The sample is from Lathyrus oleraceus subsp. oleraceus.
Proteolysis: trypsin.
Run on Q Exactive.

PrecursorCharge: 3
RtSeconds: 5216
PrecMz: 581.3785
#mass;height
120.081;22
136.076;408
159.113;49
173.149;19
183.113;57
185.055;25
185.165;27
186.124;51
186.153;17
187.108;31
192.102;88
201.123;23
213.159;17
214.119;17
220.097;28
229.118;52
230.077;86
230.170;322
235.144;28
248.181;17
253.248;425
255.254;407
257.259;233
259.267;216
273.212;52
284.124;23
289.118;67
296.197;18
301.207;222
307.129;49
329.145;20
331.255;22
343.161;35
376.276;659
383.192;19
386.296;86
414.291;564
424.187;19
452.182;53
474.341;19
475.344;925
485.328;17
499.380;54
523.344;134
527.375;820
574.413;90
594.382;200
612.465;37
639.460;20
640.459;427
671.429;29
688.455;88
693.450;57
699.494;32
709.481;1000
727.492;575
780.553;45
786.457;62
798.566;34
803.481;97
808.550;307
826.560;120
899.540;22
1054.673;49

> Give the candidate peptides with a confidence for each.
(tmt)-AIIISVIDNVVK(tmt) (prob. 99%)

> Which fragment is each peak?
  376.276 y1+
  475.344 y2+
  574.413 y3+
  688.455 y4+
  803.481 y5+
  301.207 b1+
  414.291 b2+
  527.375 b3+
  640.459 b4+
  727.492 b5+
  826.560 b6+
  1054.673 b8+
  671.429 y4-NH3+
  786.457 y5-NH3+
  899.540 y6-NH3+
  709.481 b5-H2O+
  808.550 b6-H2O+
  273.212 a1+
  386.296 a2+
  499.380 a3+
  612.465 a4+
  699.494 a5+
  798.566 a6+
  159.113 internal SV-CO
  183.113 internal IS-H2O
  185.165 internal VI-CO
  186.124 internal NV-CO
  187.108 internal SV
  201.123 internal IS
  213.159 internal VI
  214.119 internal NV
  229.118 internal ID
  230.077 internal DN
  329.145 internal DNV
  343.161 internal IDN
  230.170 cleaved tag

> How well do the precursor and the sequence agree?
The m/z calculates to 581.3779, so the error is +1.0 ppm.

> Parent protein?
Probable N-acetyl-gamma-glutamyl-phosphate reductase, chloroplastic (KIW84_063014, A0A9D5A921, Pisum sativum), residues 373 to 384.

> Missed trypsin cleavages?
The peptide contains none.

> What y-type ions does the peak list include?
y1, y2, y3, y4 and y5.